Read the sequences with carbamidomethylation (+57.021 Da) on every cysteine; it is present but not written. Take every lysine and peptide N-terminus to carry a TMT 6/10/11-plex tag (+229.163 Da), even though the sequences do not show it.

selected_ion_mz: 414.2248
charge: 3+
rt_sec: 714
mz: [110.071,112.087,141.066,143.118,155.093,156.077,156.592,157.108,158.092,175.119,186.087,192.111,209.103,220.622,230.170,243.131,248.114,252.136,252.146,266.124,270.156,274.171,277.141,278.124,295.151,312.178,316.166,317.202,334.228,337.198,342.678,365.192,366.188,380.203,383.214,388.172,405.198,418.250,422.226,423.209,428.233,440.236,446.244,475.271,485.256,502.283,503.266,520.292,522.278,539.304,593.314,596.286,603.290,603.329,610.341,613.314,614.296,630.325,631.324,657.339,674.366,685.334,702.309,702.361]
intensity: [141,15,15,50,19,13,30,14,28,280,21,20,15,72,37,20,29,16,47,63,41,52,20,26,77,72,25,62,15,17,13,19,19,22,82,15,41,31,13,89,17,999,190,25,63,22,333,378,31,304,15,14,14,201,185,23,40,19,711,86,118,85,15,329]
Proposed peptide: SEGQAVGAHR, almost certain
Elemental formula: C48[13C]4H86N17[15N]O17
Theoretical neutral mass: 1239.6523 Da
Matched intensity: 83%
Peak assignments: 440.236 -> y4, 631.324 -> b4, 503.266 -> b3, 702.361 -> b5, 539.304 -> y5, 175.119 -> y1, 603.329 -> a4, 446.244 -> b2, 610.341 -> y6, 110.071 -> immonium H, 674.366 -> a5, 423.209 -> y4-NH3, 685.334 -> b5-NH3, 383.214 -> y3, 295.151 -> y2-NH3, 312.178 -> y2, 220.622 -> y4++, 266.124 -> internal GAH, 485.256 -> b3-H2O, 317.202 -> b1, 270.156 -> y5++, 614.296 -> b4-NH3, 230.170 -> intact tag, 418.250 -> a2, 522.278 -> y5-NH3, 156.592 -> y2++, 158.092 -> y1-NH3, 475.271 -> a3, 613.314 -> b4-H2O, 186.087 -> internal GQ, 192.111 -> y3++, 366.188 -> y3-NH3, 365.192 -> internal VGAH, 428.233 -> b2-H2O, 112.087 -> immonium R-NH3, 593.314 -> y6-NH3, 209.103 -> internal AH, 157.108 -> y1-H2O, 422.226 -> y4-H2O

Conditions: This one is from Mus musculus. The sample: strain: C57BL/6N; sex: male and female mixed in TMT set. Cleavage enzyme: trypsin. Instrument: Orbitrap Exploris 240 (fragmentation by HCD).